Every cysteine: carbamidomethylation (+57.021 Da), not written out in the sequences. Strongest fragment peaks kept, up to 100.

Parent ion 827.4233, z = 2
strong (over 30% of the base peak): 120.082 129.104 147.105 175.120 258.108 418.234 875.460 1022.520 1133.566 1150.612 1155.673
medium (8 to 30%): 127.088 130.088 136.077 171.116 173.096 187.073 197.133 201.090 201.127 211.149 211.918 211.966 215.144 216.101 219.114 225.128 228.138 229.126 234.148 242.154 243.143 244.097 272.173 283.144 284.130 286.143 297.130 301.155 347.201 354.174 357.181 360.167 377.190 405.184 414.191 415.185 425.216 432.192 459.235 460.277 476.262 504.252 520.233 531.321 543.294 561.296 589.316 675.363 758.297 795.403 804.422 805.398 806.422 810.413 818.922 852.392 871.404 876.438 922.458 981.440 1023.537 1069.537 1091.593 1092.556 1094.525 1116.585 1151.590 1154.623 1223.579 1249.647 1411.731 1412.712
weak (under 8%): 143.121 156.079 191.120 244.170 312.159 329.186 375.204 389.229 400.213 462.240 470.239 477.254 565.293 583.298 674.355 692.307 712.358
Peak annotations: {"y3 +AEK": 347.20, "y4 +I": 460.28, "y5 +E": 589.32, "y7 +SQ": 804.42, "y8 +A": 875.46, "y9 +F": 1022.52, "y11 +VQ": 1249.65, "b2 +GE": 187.07, "b3 +A": 258.11, "b4 +F": 405.18, "b5 +V": 504.25, "y1-H2O": 129.10, "y1-NH3": 130.09, "y3-H2O": 329.19, "y10-NH3": 1133.57, "FVQ internal": 375.20, "immonium F": 120.08}
Top candidate: GEAFVQFASQEIAEK (0.50) / GEAFVQFASQELAEK (0.50)

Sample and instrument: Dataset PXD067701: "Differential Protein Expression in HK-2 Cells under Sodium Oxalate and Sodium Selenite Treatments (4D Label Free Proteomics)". The biological source of the sample is Homo sapiens. Sample details: strain: HK-2; material: cells. Peptides were produced with trypsin as the protease. Peptides were fragmented with HCD and the spectra were recorded on Q Exactive.